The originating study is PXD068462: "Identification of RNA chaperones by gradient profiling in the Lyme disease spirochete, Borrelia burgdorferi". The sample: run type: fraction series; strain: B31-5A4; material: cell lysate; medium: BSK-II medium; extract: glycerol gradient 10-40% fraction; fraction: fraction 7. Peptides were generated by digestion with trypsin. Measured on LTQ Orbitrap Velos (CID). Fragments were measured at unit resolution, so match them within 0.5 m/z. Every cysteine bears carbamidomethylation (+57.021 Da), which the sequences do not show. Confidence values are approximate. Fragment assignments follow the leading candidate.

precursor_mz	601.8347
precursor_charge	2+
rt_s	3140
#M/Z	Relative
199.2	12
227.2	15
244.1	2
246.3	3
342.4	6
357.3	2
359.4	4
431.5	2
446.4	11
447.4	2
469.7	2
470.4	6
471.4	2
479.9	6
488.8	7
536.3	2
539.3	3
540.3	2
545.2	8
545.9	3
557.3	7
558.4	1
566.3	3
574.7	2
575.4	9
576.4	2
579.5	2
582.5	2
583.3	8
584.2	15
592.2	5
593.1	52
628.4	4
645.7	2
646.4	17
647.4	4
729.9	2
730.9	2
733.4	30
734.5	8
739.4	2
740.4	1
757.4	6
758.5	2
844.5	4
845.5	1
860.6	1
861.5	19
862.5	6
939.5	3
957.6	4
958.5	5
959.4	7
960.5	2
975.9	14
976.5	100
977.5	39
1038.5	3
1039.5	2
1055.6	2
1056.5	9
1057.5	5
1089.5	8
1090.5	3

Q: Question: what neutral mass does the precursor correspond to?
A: In daltons, 1201.655, from (m/z − 1.00728) × 2.

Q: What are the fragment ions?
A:
246.3 → y2
359.4 → y3
446.4 → y4
575.4 → y5
646.4 → y6
733.4 → y7
861.5 → y8
976.5 → y9
488.8 → y9^2
227.2 → b2
470.4 → b4
757.4 → b7
957.6 → b9
1056.5 → b10
958.5 → y9-H2O
959.4 → y9-NH3
539.3 → b5-H2O
739.4 → b7-H2O
939.5 → b9-H2O
1038.5 → b10-H2O
199.2 → a2
593.1 → precursor-H2O^2
447.4 → y4+i
471.4 → b4+i
576.4 → y5+i
647.4 → y6+i
734.5 → y7+i
758.5 → b7+i
862.5 → y8+i
960.5 → y9-NH3+i
977.5 → y9+i
1057.5 → b10+i

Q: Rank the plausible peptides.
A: ILDQSAESIVK, secure

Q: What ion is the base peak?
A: It is y9 at m/z 976.5: the last 9 residues (DQSAESIVK), charge 1+.

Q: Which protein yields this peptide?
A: Small ribosomal subunit protein uS10 (rpsJ, P94266), residues 18 to 28.

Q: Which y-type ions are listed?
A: y2, y3, y4, y5, y6, y7, y8 and y9.